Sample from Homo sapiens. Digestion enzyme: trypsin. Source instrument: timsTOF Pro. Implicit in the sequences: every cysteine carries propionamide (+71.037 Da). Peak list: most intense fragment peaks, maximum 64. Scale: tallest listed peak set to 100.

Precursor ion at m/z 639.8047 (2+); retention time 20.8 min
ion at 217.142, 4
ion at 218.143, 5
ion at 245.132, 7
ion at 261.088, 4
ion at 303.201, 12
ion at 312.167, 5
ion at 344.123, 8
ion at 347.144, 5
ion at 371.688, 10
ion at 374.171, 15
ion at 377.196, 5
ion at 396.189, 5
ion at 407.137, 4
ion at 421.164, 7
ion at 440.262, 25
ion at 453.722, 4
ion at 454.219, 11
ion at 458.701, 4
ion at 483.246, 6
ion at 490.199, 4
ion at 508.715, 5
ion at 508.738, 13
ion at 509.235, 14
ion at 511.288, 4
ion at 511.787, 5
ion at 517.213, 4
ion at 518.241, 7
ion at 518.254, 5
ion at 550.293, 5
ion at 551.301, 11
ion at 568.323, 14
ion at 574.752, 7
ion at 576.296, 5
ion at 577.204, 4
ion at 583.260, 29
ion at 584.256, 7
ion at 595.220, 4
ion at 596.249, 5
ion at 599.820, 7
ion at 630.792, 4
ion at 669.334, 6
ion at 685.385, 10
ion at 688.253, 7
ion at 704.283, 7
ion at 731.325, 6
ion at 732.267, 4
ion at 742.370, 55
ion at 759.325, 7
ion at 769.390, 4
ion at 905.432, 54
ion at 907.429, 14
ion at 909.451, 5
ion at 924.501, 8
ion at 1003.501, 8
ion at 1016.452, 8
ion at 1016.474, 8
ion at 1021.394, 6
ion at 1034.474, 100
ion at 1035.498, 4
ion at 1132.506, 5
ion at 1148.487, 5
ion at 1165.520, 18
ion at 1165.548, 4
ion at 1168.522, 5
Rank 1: LMEYCQHGVK
Certainty: almost certain, 99%
Formula: C55H87N15O16S2; Monoisotopic mass: 1277.5897 Da; Share of listed intensity explained: 62%; Protein: Cytosolic 10-formyltetrahydrofolate dehydrogenase (ALDH1L1, O75891); Order not shown by the fragments: none
Marked peaks: 245.132: b2, 303.201: y3, 371.688: y6++, 374.171: b3, 440.262: y4, 508.738: y8-H2O++, 509.235: y8-NH3++, 517.213: b8++, 551.301: y5-NH3, 568.323: y5, 574.752: y9-NH3++, 583.260: y9++, 595.220: internal EYCQ, 630.792: parent-H2O++, 742.370: y6, 905.432: y7, 1016.452: y8-H2O, 1034.474: y8, 1132.506: b9, 1148.487: y9-NH3, 1165.520: y9